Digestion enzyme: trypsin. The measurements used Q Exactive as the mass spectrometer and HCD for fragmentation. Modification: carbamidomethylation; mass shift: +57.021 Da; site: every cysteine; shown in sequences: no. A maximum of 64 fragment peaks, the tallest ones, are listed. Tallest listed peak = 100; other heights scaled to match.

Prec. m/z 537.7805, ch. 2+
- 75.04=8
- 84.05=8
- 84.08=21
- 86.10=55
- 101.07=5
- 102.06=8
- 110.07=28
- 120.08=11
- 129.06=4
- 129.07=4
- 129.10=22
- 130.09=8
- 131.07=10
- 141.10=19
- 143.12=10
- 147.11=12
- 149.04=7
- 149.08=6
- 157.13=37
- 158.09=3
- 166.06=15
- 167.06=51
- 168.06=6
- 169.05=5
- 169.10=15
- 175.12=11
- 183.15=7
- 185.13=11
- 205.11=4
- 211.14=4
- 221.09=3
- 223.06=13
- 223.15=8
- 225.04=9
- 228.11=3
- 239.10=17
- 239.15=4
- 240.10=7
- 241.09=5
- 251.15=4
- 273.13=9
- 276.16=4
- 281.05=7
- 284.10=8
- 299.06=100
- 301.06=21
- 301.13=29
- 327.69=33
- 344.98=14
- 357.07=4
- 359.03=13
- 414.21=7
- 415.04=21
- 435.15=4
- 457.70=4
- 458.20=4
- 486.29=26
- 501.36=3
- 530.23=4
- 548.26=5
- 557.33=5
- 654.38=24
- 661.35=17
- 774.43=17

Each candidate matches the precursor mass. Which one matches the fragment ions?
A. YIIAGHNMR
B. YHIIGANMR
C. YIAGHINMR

B

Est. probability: 95%
Annotated peaks: {"175.12": "y1", "548.26": "y5", "661.35": "y6", "774.43": "y7", "301.13": "b2", "414.21": "b3", "158.09": "y1-NH3", "273.13": "a2", "86.10": "immonium L/I", "110.07": "immonium H"}